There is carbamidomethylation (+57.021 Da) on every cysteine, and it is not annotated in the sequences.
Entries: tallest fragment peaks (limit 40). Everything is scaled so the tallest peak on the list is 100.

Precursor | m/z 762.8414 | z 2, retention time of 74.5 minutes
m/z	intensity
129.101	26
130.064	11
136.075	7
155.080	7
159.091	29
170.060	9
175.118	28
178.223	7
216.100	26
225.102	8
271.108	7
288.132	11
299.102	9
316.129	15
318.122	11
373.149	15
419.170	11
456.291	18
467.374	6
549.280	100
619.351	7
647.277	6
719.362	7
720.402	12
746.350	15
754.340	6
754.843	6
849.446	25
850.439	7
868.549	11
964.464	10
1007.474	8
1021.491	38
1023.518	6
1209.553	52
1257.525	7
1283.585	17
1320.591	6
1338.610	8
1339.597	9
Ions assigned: 175.118 (y1 +R), 456.291 (y4 +PLA), 619.351 (y5 +Y), 720.402 (y6 +T), 849.446 (y7 +E), 964.464 (y8 +D), 1021.491 (y9 +G), 1209.553 (y11 +GM), 316.129 (b2 +WE), 373.149 (b3 +G), 1320.591 (y12-18), 288.132 (a2), 136.075 (imm. Y), 159.091 (imm. W)
Best hit: WEGMGDETYPLAR (99%)
Modifications: none
Chemical formula: C67H97N17O22S
Mass error: -2.1 ppm
Matched intensity: 44%
Bonds covered: 9 of 12
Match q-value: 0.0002
Species: Homo sapiens
Specificity: one end was not made by the enzyme
Order not fixed by the main ion series: W1-E2, P10-A12

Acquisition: Derived from Homo sapiens. Sample details: material: retinal pigment epithelium, organelle-enriched fraction; clinical group: early AMD (Minnesota Grading System stage 2). The enzyme used for digestion was trypsin. Instrument of acquisition: Orbitrap Fusion Lumos.